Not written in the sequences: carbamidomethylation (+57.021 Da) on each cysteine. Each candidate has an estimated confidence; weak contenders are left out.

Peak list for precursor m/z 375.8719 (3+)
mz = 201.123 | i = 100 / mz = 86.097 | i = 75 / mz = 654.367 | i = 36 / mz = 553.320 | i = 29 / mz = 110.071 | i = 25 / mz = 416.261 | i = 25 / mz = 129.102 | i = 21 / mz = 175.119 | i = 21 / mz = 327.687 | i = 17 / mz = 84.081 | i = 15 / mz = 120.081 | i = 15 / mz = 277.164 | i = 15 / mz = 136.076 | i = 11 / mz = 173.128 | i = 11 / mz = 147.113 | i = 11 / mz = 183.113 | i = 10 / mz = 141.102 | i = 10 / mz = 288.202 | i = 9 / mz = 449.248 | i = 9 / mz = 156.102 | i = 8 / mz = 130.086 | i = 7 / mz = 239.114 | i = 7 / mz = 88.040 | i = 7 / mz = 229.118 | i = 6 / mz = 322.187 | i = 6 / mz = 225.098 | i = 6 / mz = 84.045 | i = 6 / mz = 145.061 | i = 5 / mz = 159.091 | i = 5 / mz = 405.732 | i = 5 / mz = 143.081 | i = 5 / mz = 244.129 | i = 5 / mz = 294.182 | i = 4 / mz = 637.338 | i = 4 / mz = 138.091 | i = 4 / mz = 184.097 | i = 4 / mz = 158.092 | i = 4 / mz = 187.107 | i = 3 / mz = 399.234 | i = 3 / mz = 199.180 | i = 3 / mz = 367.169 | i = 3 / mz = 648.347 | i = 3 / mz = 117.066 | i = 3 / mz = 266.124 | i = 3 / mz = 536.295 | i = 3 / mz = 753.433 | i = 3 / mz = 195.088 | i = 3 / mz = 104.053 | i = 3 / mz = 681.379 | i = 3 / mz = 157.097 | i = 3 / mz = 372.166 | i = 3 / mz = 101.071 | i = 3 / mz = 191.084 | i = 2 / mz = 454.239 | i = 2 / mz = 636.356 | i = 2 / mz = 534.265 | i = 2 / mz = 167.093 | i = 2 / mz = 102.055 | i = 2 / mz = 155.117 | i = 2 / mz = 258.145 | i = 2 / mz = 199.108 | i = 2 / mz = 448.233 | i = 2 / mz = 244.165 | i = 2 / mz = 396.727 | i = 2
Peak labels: 201.12 is a2; 86.10 is immonium L/I; 654.37 is y5; 553.32 is y4; 110.07 is immonium H; 416.26 is y3; 129.10 is int GV-CO; 175.12 is y1; 327.69 is y5++; 277.16 is y4++; 288.20 is y2; 449.25 is y8++; 239.11 is int TH; 88.04 is a1; 229.12 is b2; 84.05 is immonium Q-NH3; 145.06 is int SG; 405.73 is y7++; 244.13 is int SGV; 637.34 is y5-NH3; 158.09 is y1-NH3; 399.23 is y3-NH3; 367.17 is int THQ; 117.07 is int SG-CO; 266.12 is int HQ; 536.30 is y4-NH3; 753.43 is y6; 157.10 is int GV; 101.07 is immonium Q; 636.36 is y5-H2O; 258.15 is int LSG; 396.73 is y7-H2O++
Assignment: DLSGVTHQLR
Confidence: near certain, 99%
Next best: nothing close
Molecular formula: C47H80N16O16 | Calculated mass: 1124.5938 Da | Intensity explained: 73% | Backbone bonds with an ion: 8 of 9 | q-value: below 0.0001 | Precursor neutral mass: 1124.594 Da | Order not shown by the fragments: D1-L2

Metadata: Sample origin: Ovis aries. Washed sperm lysed in urea buffer, acetone-precipitated, reduced with DTT, alkylated with iodoacetamide, trypsin digested, C18 desalted; nano-UHPLC C18 with 170 min gradient, Q Exactive Plus, positive-mode DDA top-20 HCD, technical duplicates. Sample details: strain: hair sheep. Digestion enzyme: trypsin. Note that the instrument was Q Exactive Plus.